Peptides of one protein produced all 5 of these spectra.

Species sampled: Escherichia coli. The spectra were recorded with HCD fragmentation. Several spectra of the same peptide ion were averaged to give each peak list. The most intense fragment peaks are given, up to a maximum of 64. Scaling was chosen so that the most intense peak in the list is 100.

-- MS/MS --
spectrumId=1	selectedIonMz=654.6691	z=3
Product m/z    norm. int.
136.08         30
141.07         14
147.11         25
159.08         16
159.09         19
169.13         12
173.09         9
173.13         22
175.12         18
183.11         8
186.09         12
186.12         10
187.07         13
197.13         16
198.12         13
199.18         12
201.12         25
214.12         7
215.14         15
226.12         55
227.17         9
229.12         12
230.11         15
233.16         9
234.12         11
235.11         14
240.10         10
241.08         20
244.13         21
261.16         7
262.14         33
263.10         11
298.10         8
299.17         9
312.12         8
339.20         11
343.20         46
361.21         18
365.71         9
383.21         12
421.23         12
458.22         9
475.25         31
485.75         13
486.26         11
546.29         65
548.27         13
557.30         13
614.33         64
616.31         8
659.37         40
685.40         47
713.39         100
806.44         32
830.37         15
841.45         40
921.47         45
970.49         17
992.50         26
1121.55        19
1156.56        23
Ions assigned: 147.11 [y1 +K] | 262.14 [y2 +D] | 361.21 [y3 +V] | 475.25 [y4 +N] | 546.29 [y5 +A] | 659.37 [y6 +L] | 806.44 [y7 +F] | 921.47 [y8 +D] | 992.50 [y9 +A] | 1121.55 [y10 +E] | 201.12 [b2 +SI] | 557.30 [b5 +REA] | 614.33 [b6 +G] | 713.39 [b7 +V] | 841.45 [b8 +Q] | 421.23 [b8^2+] | 970.49 [b9 +E] | 485.75 [b9^2+] | 1156.56 [b11 +AD] | 244.13 [y2-H2O] | 458.22 [y4-NH3] | 183.11 [b2-H2O] | 173.13 [a2] | 685.40 [a7] | 159.08 [int. AD-CO] | 186.09 [int. AN] | 186.12 [int. NV-CO] | 187.07 [int. AD] | 214.12 [int. NV] | 233.16 [int. FL-CO] | 235.11 [int. DF-CO] | 261.16 [int. FL] | 263.10 [int. DF] | 299.17 [int. LAN] | 486.26 [b9^2+ M+1]
Match: SIREAGVQEADFLANVDK (prob. 0.99)

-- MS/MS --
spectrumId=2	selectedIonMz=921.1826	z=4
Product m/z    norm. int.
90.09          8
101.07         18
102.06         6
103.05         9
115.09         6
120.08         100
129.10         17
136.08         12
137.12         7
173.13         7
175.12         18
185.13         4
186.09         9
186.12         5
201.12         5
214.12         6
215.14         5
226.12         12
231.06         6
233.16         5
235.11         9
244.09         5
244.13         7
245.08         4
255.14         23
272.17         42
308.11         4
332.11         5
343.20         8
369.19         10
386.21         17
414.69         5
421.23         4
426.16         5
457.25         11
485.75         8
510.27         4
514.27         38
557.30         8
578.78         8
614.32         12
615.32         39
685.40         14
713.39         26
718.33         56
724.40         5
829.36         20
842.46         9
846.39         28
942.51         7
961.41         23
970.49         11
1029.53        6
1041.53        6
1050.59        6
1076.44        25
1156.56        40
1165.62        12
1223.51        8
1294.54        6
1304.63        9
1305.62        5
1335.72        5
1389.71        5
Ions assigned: 175.12 [y1 +R] | 272.17 [y2 +P] | 386.21 [y3 +N] | 457.25 [y4 +A] | 514.27 [y5 +G] | 615.32 [y6 +T] | 718.33 [y7 +C] | 846.39 [y8 +Q] | 961.41 [y9 +D] | 1076.44 [y10 +D] | 1223.51 [y11 +F] | 1294.54 [y12 +A] | 201.12 [b2 +SI] | 557.30 [b5 +REA] | 614.32 [b6 +G] | 713.39 [b7 +V] | 421.23 [b8^2+ +Q] | 970.49 [b9 +E] | 485.75 [b9^2+] | 1041.53 [b10 +A] | 1156.56 [b11 +D] | 578.78 [b11^2+] | 255.14 [y2-NH3] | 369.19 [y3-NH3] | 829.36 [y8-NH3] | 414.69 [y8-H2O^2+] | 173.13 [a2] | 685.40 [a7] | 942.51 [a9] | 185.13 [int. LA] | 186.09 [int. AN] | 186.12 [int. NV-CO] | 214.12 [int. NV] | 231.06 [int. DD] | 244.09 [int. DQ] | 244.13 [int. DK] | 245.08 [int. ED] | 332.11 [int. SED] | 343.20 [int. VDK] | 101.07 [Imm-Q] | 102.06 [Imm-E] | 120.08 [Imm-F]
Match: SIREAGVQEADFLANVDKLSEDAFDDQCTGANPR (prob. 0.99)

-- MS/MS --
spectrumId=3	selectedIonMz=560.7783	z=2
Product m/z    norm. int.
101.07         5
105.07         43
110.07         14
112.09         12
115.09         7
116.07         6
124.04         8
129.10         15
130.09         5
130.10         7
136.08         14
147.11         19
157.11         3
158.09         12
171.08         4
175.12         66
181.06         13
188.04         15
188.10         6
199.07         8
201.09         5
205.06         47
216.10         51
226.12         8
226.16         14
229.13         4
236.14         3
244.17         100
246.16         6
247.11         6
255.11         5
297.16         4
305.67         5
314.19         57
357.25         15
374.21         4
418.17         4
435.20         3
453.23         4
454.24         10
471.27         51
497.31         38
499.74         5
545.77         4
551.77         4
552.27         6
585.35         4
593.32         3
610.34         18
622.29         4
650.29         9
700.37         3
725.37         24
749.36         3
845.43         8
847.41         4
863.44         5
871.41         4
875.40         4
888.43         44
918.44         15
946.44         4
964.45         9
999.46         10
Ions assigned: 175.12 [y1 +R] | 246.16 [y2 +A] | 374.21 [y3 +Q] | 471.27 [y4 +P] | 236.14 [y4^2+] | 314.19 [y5^2+ +R] | 453.23 [y7^2+ +YD] | 216.10 [b2 +SQ] | 650.29 [b5 +YDR] | 875.40 [b7 +PQ] | 946.44 [b8 +A] | 157.11 [y1-H2O] | 158.09 [y1-NH3] | 229.13 [y2-NH3] | 454.24 [y4-NH3] | 610.34 [y5-NH3] | 305.67 [y5-NH3^2+] | 725.37 [y6-NH3] | 888.43 [y7-NH3] | 199.07 [b2-NH3] | 188.10 [a2] | 622.29 [a5] | 847.41 [a7] | 918.44 [a8] | 551.77 [precursor-H2O^2+] | 552.27 [precursor-NH3^2+] | 226.12 [int. PQ] | 297.16 [int. PQA] | 435.20 [int. YDR] | 101.07 [Imm-Q] | 112.09 [Imm-R-NH3] | 136.08 [Imm-Y]
Match: SQYDRPQAR (prob. 0.99)

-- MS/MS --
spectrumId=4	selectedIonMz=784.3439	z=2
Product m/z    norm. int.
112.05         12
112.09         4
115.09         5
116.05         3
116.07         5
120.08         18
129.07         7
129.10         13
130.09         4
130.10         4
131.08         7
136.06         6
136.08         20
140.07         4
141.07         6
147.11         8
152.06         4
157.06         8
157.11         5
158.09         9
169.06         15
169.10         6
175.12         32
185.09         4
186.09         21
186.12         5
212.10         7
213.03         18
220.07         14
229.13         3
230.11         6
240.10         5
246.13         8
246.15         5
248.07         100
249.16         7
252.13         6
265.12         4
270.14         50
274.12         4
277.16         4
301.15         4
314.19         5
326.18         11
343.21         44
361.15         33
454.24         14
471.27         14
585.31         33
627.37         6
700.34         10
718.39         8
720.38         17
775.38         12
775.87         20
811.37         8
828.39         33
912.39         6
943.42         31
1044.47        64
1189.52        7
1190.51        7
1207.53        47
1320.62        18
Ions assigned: 175.12 [y1 +R] | 246.15 [y2 +A] | 343.21 [y3 +P] | 471.27 [y4 +Q] | 585.31 [y5 +N] | 700.34 [y6 +D] | 828.39 [y7 +Q] | 943.42 [y8 +D] | 1044.47 [y9 +T] | 1207.53 [y10 +Y] | 1320.62 [y11 +L] | 248.07 [b2 +SC(cam)] | 361.15 [b3 +L] | 157.11 [y1-H2O] | 158.09 [y1-NH3] | 229.13 [y2-NH3] | 326.18 [y3-NH3] | 454.24 [y4-NH3] | 811.37 [y7-NH3] | 1189.52 [y10-H2O] | 1190.51 [y10-NH3] | 220.07 [a2] | 169.10 [int. PA] | 246.13 [int. C(cam)L-CO] | 249.16 [int. LY-CO] | 265.12 [int. YT] | 274.12 [int. C(cam)L] | 277.16 [int. LY] | 112.09 [Imm-R-NH3] | 136.08 [Imm-Y]
Match: SC(cam)LYTDQDNQPAR (prob. 0.99)

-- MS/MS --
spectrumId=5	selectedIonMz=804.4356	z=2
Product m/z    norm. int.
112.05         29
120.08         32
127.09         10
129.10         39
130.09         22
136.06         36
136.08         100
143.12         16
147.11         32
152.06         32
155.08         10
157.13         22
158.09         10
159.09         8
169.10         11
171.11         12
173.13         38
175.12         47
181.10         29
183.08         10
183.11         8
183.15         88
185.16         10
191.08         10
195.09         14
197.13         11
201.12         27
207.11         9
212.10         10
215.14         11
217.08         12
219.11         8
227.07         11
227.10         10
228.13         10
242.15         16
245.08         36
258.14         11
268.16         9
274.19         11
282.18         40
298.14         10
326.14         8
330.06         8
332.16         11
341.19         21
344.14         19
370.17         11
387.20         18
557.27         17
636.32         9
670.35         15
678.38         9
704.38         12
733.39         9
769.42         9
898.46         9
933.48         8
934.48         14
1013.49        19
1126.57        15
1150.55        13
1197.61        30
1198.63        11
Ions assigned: 147.11 [y1 +K] | 341.19 [y3 +GH] | 557.27 [y5 +TD] | 670.35 [y6 +I] | 769.42 [y7 +V] | 898.46 [y8 +E] | 1013.49 [y9 +D] | 1126.57 [y10 +L] | 1197.61 [y11 +A] | 704.38 [y13^2+ +PI] | 201.12 [b2 +SL] | 129.10 [y1-H2O] | 130.09 [y1-NH3] | 183.11 [b2-H2O] | 173.13 [a2] | 282.18 [int. PIA] | 326.14 [int. DEV-H2O] | 344.14 [int. DEV] | 1198.63 [y11 M+1]
Match: SLPIALDEVITDGHK (prob. 0.99)

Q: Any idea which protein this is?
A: Bifunctional aldehyde-alcohol dehydrogenase AdhE (adhE, P0A9Q7).

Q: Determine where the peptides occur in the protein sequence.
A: SCLYTDQDNQPAR (369-381), SLPIALDEVITDGHK (466-480), SQYDRPQAR (764-772), SIREAGVQEADFLANVDK (814-831), SIREAGVQEADFLANVDKLSEDAFDDQCTGANPR (814-847).

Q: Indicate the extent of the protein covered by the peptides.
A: Coverage = 71/891 residues = 8%.